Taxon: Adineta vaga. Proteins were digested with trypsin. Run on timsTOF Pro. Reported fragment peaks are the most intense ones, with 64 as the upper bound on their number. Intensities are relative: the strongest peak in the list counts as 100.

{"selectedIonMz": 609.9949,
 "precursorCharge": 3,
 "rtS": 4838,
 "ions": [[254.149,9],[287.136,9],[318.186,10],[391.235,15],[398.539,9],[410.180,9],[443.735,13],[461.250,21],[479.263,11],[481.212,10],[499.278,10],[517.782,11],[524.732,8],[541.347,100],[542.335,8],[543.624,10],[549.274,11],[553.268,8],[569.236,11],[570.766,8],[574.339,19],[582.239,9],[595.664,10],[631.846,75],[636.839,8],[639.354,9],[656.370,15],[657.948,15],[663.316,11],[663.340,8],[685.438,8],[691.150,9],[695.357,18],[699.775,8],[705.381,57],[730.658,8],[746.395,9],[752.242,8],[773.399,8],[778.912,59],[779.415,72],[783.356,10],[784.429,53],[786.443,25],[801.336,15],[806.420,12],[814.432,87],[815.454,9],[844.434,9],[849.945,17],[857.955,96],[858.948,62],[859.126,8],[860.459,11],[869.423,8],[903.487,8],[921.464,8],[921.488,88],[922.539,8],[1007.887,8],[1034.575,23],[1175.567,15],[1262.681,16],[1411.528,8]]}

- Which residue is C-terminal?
  Arginine (R)

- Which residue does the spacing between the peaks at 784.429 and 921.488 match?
  The gap is 137.059, which matches histidine (H), residue mass 137.059.

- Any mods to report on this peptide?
  No modifications to list.

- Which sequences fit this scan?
  LSAFFDIIHQDPVIGR, probability 99%

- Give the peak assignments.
  y5	541.347
y6	656.370
y7	784.429
y8	921.488
y8++	461.250
y9	1034.575
y9++	517.782
y10++	574.339
y11	1262.681
y11++	631.846
y12++	705.381
y13++	778.912
y14++	814.432
y15++	857.955
y6-NH3	639.354
y8-H2O	903.487
b3-H2O	254.149
b6-H2O	663.316
DIIH internal	479.263
y13++ isotope	779.415

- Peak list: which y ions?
  y5, y6, y7, y8, y9, y10, y11, y12, y13, y14 and y15.

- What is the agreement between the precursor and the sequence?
  Computed m/z 609.9966, giving -2.8 ppm error.